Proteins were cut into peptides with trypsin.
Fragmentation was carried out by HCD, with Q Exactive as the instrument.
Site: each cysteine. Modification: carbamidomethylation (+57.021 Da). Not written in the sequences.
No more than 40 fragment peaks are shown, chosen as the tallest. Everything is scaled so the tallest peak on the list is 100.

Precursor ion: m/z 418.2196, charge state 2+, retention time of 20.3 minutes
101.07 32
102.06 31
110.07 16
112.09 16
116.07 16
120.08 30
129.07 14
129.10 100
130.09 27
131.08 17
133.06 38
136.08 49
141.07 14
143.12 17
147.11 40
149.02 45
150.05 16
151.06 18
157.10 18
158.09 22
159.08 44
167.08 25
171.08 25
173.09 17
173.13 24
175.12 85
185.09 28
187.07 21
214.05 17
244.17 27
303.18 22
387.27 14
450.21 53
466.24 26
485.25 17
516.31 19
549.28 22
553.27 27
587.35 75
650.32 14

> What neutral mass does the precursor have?
Multiplying (m/z − 1.00728) by 2 gives a neutral mass of 834.425 Da.

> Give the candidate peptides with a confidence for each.
TM[+15.9949]AEVLR (0.99)

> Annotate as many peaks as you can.
102.06 → immonium E
112.09 → immonium R-NH3
158.09 → y1-NH3
175.12 → y1
185.09 → b2-CH4SO
387.27 → y3
516.31 → y4
587.35 → y5

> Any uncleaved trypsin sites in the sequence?
Missed sites: 0.

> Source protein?
GBF-interacting protein 1 N-terminal domain-containing protein (D9Q98_005548, A0A9D4YW17), residues 206 to 212.